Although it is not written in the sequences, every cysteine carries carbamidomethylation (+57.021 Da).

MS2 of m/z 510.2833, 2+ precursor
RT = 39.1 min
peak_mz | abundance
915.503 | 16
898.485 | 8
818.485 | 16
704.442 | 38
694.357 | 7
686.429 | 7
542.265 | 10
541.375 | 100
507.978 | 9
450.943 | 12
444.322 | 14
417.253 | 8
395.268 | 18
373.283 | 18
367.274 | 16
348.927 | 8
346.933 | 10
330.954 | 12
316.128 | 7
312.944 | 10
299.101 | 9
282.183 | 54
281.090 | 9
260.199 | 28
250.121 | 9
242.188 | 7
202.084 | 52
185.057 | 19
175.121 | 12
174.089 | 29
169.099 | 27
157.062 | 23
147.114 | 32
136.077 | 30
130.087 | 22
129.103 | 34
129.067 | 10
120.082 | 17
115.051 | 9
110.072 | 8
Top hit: NSNYPALLK (firm)
Calculated monoisotopic mass: 1018.5447 Da; Precursor mass error: +7.2 ppm; Bond coverage: 7 of 8; Organism: Homo sapiens; Observed mass: 1018.552 Da; Order not fixed by the main ion series: N1-S2
Assigned peaks: y1-H2O = 129.103 | y1-NH3 = 130.087 | imm(Y) = 136.077 | y1 = 147.114 | internal PA = 169.099 | a2 = 174.089 | b2-NH3 = 185.057 | b2 = 202.084 | y2-H2O = 242.188 | y2 = 260.199 | internal PAL = 282.183 | b3-NH3 = 299.101 | b3 = 316.128 | y3 = 373.283 | internal PALL = 395.268 | y4 = 444.322 | y5 = 541.375 | y6 = 704.442 | y7 = 818.485

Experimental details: Species: Homo sapiens. Ions fragmented via HCD.